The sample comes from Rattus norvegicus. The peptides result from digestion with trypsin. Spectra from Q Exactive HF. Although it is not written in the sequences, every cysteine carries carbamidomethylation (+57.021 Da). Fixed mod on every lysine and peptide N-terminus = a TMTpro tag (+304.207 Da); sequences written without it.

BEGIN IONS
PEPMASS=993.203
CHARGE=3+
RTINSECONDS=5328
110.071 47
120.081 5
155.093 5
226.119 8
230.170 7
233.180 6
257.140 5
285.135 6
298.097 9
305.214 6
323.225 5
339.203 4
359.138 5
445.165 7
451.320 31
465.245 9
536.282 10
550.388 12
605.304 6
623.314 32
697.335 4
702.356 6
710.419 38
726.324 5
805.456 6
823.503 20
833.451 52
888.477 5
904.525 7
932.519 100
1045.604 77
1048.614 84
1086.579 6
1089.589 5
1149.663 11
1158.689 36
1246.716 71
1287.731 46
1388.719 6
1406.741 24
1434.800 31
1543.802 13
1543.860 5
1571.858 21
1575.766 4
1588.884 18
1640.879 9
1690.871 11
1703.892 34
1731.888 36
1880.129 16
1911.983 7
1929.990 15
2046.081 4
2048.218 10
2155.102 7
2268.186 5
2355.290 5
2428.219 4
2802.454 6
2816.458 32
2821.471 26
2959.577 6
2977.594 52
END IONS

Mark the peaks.
b6+ (932.52), y6+ (1048.61), b7+ (1045.60), y8+ (1246.72), precursor+ (2977.59), b5+ (833.45), Imm-H (110.07), b9+ (1287.73), y3+ (710.42), b8+ (1158.69), b12+ (1731.89), a12+ (1703.89), b3+ (623.31), y1+ (451.32), b10+ (1434.80), y9+ (1406.74), b11+ (1571.86), y4+ (823.50), b14+ (1929.99), y10+ (1543.80), y2+ (550.39), y11+ (1690.87), y7+ (1149.66), b2+ (536.28), b1+ (465.25), int. HC (298.10), int. PQ (226.12), a6+ (904.53), b16+ (2155.10), b14-H2O+ (1911.98), int. FHC (445.17), int. FH (285.14), whole tag (305.21), b4-H2O+ (702.36), a5+ (805.46), b3-H2O+ (605.30), a11+ (1543.86), y17+ (2355.29), Imm-F (120.08), int. CPT (359.14), b17+ (2268.19), int. FH-CO (257.14), int. PQI (339.20), int. PTPQIC (697.34), y14+ (2046.08), b18+ (2428.22)

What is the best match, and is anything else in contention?
CASPLVLLEFHCPTPQICVK
Confidence in the match: 99%
Close rivals: none

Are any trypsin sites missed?
There are none.

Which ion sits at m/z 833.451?
The peak at m/z 833.451 comes from b5+, that is, the first 5 residues (CASPL), charge 1+.

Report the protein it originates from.
Choline transporter-like protein 2 (Slc44a2, B4F795), residues 95 to 114.